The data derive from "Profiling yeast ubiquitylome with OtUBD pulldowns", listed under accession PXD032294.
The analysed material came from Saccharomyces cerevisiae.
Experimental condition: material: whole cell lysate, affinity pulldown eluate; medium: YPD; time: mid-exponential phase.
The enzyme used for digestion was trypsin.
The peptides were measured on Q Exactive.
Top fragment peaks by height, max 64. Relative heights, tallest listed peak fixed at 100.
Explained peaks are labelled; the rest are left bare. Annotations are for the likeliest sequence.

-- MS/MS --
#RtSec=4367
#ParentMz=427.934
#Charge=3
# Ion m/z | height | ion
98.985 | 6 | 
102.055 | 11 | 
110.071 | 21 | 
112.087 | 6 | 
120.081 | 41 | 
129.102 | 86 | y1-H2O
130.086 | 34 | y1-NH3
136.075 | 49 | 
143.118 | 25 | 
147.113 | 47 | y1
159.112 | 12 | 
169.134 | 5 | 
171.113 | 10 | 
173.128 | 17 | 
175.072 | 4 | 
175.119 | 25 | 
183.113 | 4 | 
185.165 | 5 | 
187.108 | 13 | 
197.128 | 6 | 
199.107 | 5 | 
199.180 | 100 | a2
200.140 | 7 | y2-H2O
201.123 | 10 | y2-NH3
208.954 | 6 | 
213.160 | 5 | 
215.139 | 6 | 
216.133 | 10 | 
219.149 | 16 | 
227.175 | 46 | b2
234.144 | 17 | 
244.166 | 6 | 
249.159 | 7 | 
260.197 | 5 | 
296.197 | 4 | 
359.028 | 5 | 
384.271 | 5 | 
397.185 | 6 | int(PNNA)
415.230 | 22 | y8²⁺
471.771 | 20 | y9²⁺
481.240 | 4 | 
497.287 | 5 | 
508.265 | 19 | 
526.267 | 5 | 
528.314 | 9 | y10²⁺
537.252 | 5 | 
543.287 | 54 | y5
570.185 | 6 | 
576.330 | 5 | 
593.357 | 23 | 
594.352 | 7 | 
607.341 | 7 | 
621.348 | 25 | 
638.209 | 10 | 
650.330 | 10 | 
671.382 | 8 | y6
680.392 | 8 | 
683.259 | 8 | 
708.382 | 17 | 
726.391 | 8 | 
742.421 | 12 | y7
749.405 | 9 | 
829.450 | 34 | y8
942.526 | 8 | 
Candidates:
1) LLILSAKPNNAK: near certain, 99%
Modified residues: none
Monoisotopic mass: 1280.7816 Da
Explained intensity: 48%
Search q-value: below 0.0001
Source protein: Exocyst complex component SEC3 (SEC3, P33332)
Taxon: Saccharomyces cerevisiae
Precursor neutral mass: 1280.780 Da
Stretches of unproven order: P8-A11